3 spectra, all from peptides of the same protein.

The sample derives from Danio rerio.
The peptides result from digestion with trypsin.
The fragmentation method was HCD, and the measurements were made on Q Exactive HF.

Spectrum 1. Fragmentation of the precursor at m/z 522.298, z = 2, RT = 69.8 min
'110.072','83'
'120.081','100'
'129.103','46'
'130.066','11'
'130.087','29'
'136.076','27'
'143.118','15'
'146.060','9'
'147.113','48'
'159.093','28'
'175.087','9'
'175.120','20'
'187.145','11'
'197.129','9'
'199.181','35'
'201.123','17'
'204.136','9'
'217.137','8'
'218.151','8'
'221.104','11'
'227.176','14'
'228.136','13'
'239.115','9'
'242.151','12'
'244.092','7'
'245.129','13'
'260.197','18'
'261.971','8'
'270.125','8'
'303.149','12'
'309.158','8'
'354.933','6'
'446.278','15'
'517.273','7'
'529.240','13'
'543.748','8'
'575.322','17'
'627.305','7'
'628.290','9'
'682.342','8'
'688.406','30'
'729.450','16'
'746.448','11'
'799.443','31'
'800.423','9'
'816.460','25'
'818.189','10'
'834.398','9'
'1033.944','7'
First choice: GGLQIEWLK (confidence 99%)
Assignments: 129.103 [y1-H2O], 130.087 [y1-NH3], 147.113 [y1], 159.093 [imm W], 228.136 [b3], 260.197 [y2], 446.278 [y3], 575.322 [y4], 688.406 [y5], 799.443 [y6-NH3], 816.460 [y6]

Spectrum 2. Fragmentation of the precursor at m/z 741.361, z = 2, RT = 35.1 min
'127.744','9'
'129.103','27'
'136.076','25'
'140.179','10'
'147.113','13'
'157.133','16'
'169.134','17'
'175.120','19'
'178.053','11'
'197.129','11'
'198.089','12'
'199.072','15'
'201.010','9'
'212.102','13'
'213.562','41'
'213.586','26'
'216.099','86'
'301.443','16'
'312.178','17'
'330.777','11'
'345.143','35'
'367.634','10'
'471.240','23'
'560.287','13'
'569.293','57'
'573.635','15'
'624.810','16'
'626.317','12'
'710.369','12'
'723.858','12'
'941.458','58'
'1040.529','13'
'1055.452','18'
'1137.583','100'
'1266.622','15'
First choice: SQEPVSLDQWHR (confidence 99%)
Assignments: 169.134 [int PV-CO], 175.120 [y1], 197.129 [int PV], 198.089 [b2-H2O], 199.072 [b2-NH3], 216.099 [b2], 312.178 [y2], 345.143 [b3], 471.240 [y7^2], 560.287 [y9-H2O^2], 569.293 [y9^2], 624.810 [y10-H2O^2], 626.317 [y4], 941.458 [y7], 1040.529 [y8], 1137.583 [y9], 1266.622 [y10]

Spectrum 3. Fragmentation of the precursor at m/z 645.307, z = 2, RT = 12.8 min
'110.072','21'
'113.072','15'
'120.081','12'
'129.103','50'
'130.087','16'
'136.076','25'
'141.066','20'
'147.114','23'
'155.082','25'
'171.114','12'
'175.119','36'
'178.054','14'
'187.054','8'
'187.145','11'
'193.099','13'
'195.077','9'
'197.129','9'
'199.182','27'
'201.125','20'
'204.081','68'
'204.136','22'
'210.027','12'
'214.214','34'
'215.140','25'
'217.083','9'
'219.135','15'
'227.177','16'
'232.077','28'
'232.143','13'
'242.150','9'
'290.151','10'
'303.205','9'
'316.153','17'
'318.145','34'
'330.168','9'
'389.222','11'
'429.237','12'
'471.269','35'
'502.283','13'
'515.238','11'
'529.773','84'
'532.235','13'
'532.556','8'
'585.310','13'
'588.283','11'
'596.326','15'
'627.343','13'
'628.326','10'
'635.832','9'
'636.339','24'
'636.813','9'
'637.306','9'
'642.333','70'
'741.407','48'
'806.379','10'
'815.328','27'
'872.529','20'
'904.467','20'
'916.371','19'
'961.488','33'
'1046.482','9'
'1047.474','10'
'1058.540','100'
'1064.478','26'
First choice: C(cam)APGYVGNPQAR (confidence 99%)
Assignments: 136.076 [imm Y], 155.082 [int PG], 175.119 [y1], 204.081 [a2], 232.077 [b2], 318.145 [int PGY], 471.269 [y4], 529.773 [y10^2], 585.310 [y5], 588.283 [int PGYVGN], 642.333 [y6], 741.407 [y7], 904.467 [y8], 961.488 [y9], 1058.540 [y10]

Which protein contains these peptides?
Basement membrane-specific heparan sulfate proteoglycan core protein isoform X1 (hspg2, A0A8M9PWV8).